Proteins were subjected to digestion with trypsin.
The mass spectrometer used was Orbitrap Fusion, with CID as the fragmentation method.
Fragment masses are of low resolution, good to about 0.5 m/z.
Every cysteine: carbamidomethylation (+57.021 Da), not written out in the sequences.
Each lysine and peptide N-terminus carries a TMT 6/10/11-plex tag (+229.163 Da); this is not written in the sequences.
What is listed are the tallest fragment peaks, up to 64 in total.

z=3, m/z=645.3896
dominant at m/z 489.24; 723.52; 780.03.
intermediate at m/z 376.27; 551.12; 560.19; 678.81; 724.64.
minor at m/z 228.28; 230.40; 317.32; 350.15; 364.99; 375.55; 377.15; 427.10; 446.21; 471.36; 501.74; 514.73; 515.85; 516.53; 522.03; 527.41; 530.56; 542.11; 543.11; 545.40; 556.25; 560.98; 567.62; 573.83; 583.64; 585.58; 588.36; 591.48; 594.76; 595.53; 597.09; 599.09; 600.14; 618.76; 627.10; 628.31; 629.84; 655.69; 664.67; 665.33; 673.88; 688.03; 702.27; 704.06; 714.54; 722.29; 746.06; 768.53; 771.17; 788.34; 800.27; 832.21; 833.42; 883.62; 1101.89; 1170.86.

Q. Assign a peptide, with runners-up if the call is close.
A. LALLQDFASWALK
Probability: 99%

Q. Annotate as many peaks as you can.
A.
376.27  y1
377.15  y1+i
489.24  y2
515.85  b7^2
527.41  b3
551.12  b8^2
560.19  y3
594.76  b9^2
678.81  b10-18^2
688.03  b10^2
714.54  b11-18^2
723.52  b11^2
768.53  b5
780.03  b12^2
883.62  b6

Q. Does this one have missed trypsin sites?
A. The peptide contains none.

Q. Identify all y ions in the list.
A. y1, y2 and y3.

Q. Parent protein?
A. EGF domain-specific O-linked N-acetylglucosamine transferase (PAPYR_5945, A0ABQ8UJJ5), residues 339 to 351.

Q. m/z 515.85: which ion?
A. mz=515.85; ion=b7^2; description=the first 7 residues (LALLQDF), charge 2+